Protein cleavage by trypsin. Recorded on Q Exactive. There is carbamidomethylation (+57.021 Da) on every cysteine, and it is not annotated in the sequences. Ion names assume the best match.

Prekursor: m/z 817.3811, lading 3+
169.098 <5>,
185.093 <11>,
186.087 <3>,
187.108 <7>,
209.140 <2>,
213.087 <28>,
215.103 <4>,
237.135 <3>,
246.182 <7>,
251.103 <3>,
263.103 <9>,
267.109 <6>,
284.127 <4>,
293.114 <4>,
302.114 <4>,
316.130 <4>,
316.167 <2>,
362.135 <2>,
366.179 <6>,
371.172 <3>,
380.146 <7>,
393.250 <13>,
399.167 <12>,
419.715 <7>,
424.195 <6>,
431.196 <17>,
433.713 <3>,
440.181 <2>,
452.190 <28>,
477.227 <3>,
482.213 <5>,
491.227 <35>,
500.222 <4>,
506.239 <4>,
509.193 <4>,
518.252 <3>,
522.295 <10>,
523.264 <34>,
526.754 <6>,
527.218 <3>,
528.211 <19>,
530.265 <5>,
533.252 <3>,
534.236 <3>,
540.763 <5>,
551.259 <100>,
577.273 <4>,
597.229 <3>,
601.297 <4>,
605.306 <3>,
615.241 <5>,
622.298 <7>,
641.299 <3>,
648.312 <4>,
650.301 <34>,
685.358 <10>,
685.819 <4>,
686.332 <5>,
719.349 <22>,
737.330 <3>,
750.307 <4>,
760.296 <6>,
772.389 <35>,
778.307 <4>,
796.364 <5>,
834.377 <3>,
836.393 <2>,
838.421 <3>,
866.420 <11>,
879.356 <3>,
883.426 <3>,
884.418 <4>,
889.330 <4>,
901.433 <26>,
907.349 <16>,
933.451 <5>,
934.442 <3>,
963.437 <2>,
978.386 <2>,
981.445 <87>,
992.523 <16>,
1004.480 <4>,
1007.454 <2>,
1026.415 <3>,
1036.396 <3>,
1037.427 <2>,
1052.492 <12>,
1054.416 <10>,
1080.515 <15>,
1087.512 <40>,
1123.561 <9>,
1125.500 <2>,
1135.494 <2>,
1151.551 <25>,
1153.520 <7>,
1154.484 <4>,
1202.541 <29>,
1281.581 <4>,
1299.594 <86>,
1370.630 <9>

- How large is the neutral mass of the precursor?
  2449.121 Da, from (m/z − 1.00728) × 3.

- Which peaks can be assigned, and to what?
  int. PA (169.098), int. PD-CO (185.093), b2 (186.087), int. DV-CO (187.108), int. HV-CO (209.140), int. PD (213.087), int. DV (215.103), int. HV (237.135), y2 (246.182), int. SY (251.103), int. FD (263.103), int. EH (267.109), int. APD (284.127), int. YE (293.114), int. DW (302.114), int. WE (316.130), int. PAF (316.167), int. ESY-H2O (362.135), int. EHV (366.179), int. ESY (380.146), y3 (393.250), int. PDW (399.167), a4 (424.195), int. PAFD (431.196), b8^2 (433.713), int. YEF (440.181), b4 (452.190), b9^2 (491.227), int. ESYE (509.193), y4 (522.295), a5 (523.264), int. SYEF (527.218), int. PDWE (528.211), int. PAFDV (530.265), b5-H2O (533.252), b5-NH3 (534.236), b10^2 (540.763), b5 (551.259), int. PAFDVA (601.297), int. PDWES (615.241), y10-H2O^2 (641.299), b6 (648.312), y10^2 (650.301), y5 (685.358), y11^2 (685.819), b7 (719.349), y6 (772.389), int. PDWESY (778.307), a8 (838.421), b8 (866.420), y7-H2O (883.426), y7 (901.433), b9-H2O (963.437), b9 (981.445), b10 (1080.515), y8 (1087.512), a11 (1123.561), b11 (1151.551), y9 (1202.541), y10-H2O (1281.581), y10 (1299.594), y11 (1370.630)

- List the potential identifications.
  {"GQEHVPAFDVAPDWESYEFVK": 0.99}

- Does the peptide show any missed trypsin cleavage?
  The peptide contains none.

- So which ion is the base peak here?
  m/z 551.259 is identified as b5, representing the first 5 residues (GQEHV), charge 1+.

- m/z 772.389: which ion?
  Identity of m/z 772.389: y6 - the last 6 residues (SYEFVK), charge 1+.